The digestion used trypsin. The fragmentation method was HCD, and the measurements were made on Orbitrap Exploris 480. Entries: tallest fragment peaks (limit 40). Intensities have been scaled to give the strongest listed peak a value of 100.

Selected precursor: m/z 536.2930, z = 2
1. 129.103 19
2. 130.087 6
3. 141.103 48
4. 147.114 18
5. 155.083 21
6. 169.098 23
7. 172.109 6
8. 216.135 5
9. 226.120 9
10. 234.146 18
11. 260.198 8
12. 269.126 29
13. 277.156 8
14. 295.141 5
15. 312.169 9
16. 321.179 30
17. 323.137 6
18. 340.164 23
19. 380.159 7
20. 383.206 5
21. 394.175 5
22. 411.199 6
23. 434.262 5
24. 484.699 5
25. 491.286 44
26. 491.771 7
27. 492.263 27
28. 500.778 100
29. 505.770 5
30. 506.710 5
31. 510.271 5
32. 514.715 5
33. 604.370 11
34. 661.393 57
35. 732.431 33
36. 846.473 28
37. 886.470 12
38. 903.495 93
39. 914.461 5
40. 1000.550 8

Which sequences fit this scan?
APGNAGIGLSSK (confidence 0.99)

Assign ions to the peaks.
y1-H2O+ 129.103, y1-NH3+ 130.087, a2+ 141.103, y1+ 147.114, int(PG) 155.083, b2+ 169.098, y2-H2O+ 216.135, b3+ 226.120, y2+ 234.146, int(PGN) 269.126, a4+ 312.169, y3+ 321.179, b4-NH3+ 323.137, b4+ 340.164, a5+ 383.206, b5-NH3+ 394.175, b5+ 411.199, y4+ 434.262, y5+ 491.286, y11-H2O++ 491.771, y11-NH3++ 492.263, y11++ 500.778, int(PGNAGI) 510.271, y6+ 604.370, y7+ 661.393, y8+ 732.431, y9+ 846.473, y10-NH3+ 886.470, y10+ 903.495, y11+ 1000.550

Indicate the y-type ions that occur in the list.
y1, y2, y3, y4, y5, y6, y7, y8, y9, y10 and y11.